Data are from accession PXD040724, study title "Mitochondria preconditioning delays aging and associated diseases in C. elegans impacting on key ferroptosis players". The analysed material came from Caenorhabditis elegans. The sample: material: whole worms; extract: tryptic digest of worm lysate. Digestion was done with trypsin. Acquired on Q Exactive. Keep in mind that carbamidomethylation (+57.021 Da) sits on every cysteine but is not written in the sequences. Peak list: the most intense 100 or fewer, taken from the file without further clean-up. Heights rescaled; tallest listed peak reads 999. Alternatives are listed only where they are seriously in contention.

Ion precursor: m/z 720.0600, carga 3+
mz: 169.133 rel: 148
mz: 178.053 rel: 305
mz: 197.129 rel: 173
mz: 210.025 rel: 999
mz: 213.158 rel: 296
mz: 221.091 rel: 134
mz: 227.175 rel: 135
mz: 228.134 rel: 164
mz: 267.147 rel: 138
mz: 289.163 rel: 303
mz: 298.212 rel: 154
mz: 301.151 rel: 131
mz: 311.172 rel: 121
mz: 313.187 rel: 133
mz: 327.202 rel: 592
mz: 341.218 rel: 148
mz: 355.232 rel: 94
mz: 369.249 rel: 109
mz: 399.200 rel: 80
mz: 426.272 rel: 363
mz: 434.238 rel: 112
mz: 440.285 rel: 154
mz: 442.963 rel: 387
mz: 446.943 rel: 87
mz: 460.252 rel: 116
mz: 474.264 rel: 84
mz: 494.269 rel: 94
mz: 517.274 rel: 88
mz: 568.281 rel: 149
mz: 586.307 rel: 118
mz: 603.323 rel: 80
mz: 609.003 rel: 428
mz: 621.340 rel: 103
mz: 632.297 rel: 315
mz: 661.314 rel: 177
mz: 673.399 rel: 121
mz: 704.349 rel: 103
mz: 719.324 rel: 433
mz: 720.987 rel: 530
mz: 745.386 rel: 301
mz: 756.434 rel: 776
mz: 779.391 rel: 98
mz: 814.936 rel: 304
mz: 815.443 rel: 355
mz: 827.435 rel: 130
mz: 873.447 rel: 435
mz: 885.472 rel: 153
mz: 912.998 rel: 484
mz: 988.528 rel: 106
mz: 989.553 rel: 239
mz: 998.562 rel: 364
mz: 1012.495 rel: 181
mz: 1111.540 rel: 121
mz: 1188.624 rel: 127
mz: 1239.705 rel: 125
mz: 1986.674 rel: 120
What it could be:
1. YGLPVNFQAAVIEPAKGQQK (prob. 0.90)
Chemical formula: C99H156N26O28
Monoisotopic mass: 2157.1582 Da
Mass error: -0.0 ppm
Explained intensity: 30%
Backbone bonds with an ion: 8 of 19
Measured neutral mass: 2157.158 Da
Residues whose order the peaks leave open: Y1-G2, P4-V5, N6-Q8, A9-V11, P14-K16, G17-K20
Assignments: b2 = 221.091 | int PVN = 311.172 | int AAVI = 355.232 | y8-H2O^2 = 434.238 | y4 = 460.252 | y17^3 = 609.003 | y7 = 756.434 | y15^2 = 814.936 | y15^2 iso1 = 815.443 | y8 = 885.472 | y17^2 = 912.998 | y19-NH3^2 = 989.553 | y9 = 998.562 | y12 = 1239.705